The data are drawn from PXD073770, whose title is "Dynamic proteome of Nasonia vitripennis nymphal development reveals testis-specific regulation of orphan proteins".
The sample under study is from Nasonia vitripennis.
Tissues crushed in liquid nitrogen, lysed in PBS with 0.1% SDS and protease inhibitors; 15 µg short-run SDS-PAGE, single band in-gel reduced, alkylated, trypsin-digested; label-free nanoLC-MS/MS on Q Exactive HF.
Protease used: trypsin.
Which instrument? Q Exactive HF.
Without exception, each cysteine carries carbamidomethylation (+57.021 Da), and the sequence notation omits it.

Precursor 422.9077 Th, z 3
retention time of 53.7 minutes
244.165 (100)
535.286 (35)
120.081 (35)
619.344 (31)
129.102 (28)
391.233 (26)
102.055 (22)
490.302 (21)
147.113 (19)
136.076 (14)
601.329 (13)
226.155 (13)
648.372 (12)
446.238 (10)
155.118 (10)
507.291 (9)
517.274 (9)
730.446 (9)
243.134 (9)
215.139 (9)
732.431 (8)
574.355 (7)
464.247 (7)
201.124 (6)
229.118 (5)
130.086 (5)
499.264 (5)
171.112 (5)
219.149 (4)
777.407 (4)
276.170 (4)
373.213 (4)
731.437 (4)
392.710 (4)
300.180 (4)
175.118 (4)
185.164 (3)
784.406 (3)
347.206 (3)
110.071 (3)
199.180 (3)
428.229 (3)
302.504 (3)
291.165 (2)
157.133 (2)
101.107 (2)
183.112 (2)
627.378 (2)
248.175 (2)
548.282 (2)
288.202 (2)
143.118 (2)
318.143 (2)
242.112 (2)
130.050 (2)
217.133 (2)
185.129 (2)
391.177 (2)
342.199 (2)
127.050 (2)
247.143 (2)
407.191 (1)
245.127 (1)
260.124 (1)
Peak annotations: 244.165: y2; 535.286: b5; 120.081: imm. F; 619.344: y5; 129.102: y1-H2O; 391.233: y3; 102.055: imm. E; 490.302: y4; 147.113: y1; 601.329: y5-H2O; 226.155: y2-H2O; 648.372: b6; 446.238: b4-H2O; 507.291: a5; 517.274: b5-H2O; 243.134: int. LE; 215.139: int. LE-CO; 732.431: y6; 464.247: b4; 201.124: int. EV-CO; 229.118: int. EV; 130.086: y1-NH3; 219.149: int. VF-CO; 777.407: b7; 276.170: b2; 157.133: int. AL-CO; 101.107: a1; 248.175: a2; 242.112: int. STA-H2O; 217.133: int. FP-CO; 185.129: int. AL; 342.199: int. LEV; 247.143: int. VF; 407.191: int. FSTA; 245.127: int. FP; 260.124: int. STA
Candidate: KFSTALEVFPK (confidence 0.99)
PTMs: none
Formula: C61H95N13O16
Monoisotopic mass: 1265.7020 Da
Precursor error: -0.6 ppm
Bonds covered: 8 of 10
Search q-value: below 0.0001
Protein match: T-complex protein 1 subunit theta (100116313, A0A7M7J578)
Position in protein: 445-455
Measured neutral mass: 1265.701 Da